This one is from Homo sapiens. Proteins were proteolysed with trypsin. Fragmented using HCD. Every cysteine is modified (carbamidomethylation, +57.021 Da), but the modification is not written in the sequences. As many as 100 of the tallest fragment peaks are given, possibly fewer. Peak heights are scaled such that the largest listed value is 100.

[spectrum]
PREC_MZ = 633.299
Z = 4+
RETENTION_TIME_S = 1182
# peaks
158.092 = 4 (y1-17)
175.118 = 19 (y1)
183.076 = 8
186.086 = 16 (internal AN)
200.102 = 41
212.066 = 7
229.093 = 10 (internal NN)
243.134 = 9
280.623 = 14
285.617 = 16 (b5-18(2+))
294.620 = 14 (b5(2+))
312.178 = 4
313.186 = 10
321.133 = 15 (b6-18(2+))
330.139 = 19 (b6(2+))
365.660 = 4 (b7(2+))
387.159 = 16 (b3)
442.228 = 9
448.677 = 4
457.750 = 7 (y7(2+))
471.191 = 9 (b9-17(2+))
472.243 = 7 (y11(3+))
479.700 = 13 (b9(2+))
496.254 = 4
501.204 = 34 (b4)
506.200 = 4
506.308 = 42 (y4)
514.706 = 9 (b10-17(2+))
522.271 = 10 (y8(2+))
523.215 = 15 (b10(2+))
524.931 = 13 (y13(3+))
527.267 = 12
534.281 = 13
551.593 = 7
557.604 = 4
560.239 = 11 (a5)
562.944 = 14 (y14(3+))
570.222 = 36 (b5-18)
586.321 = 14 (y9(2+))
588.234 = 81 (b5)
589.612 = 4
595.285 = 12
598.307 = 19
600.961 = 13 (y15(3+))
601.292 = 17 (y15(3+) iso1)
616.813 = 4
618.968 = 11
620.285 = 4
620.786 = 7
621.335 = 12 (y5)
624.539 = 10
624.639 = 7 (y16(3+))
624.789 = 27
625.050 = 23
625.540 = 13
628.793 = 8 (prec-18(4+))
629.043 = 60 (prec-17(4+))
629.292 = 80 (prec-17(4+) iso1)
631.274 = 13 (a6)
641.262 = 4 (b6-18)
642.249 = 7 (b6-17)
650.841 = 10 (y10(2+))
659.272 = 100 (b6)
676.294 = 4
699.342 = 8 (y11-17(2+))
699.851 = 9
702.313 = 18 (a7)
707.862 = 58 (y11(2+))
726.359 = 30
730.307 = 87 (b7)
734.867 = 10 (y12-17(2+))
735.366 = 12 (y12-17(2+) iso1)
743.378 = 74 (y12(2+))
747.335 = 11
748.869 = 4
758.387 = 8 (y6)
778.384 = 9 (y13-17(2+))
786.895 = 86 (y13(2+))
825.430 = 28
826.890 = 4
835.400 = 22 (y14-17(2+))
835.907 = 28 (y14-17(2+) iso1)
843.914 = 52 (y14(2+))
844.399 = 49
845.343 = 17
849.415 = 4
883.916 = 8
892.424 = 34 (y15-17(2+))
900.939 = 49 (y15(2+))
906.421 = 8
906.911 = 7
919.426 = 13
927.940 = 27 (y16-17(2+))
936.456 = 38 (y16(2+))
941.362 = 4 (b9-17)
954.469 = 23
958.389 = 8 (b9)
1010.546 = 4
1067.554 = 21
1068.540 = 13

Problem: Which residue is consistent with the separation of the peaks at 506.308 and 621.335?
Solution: For a gap of 115.027, the match is aspartate (D), with residue mass 115.027.

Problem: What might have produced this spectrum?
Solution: {"RDDNSAANNSANEKERHDAIFR": "99%"}
Probable second peptide in the scan: AQLEVQASQHR [z=2] - b2 at 200.102, y2 at 312.178, b3 at 313.186, b4 at 442.228, y4 at 527.267, y5 at 598.307, y6 at 726.359, y7 at 825.430, y8 at 954.469, y9 at 1067.554